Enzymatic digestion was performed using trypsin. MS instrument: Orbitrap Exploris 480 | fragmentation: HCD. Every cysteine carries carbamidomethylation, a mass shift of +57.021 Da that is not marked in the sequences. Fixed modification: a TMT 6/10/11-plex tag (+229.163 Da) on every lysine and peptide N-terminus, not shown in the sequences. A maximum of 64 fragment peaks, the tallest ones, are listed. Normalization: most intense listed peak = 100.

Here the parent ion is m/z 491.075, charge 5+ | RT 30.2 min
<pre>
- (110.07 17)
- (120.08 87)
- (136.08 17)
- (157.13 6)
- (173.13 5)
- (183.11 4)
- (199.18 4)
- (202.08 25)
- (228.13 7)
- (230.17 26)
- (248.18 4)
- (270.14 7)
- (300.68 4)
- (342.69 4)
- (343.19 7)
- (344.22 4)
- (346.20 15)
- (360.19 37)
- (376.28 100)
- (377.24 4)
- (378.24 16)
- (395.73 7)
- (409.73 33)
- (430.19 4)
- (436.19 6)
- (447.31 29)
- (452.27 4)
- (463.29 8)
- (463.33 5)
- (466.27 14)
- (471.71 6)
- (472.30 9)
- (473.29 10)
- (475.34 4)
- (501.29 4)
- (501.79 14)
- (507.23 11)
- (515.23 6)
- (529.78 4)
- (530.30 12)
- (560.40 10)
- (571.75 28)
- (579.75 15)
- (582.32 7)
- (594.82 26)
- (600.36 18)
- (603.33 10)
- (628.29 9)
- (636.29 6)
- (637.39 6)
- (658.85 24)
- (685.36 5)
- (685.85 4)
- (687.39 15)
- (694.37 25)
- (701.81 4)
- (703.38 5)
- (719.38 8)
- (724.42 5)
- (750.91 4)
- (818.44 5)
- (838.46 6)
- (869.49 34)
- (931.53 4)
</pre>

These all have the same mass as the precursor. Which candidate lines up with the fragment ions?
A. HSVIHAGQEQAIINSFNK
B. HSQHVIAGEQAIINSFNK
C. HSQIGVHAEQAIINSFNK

It's B: HSQHVIAGEQAIINSFNK. The number of matched b and y ions is 11 for A, 17 for B and 10 for C.

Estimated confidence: very strong
Annotated peaks: 110.07 is H immonium | 120.08 is F immonium | 228.13 is internal IN | 230.17 is cleaved tag | 360.19 is b(4)++ | 376.28 is y(1) | 409.73 is b(5)++ | 466.27 is b(6)++ | 473.29 is y(2)-NH3 | 501.79 is b(7)++ | 530.30 is b(8)++ | 582.32 is b(3) | 594.82 is b(9)++ | 637.39 is y(3) | 658.85 is b(10)++ | 685.36 is b(11)-H2O++ | 685.85 is b(11)-NH3++ | 694.37 is b(11)++ | 719.38 is b(4) | 724.42 is y(4) | 750.91 is b(12)++ | 818.44 is b(5) | 838.46 is y(5) | 931.53 is b(6)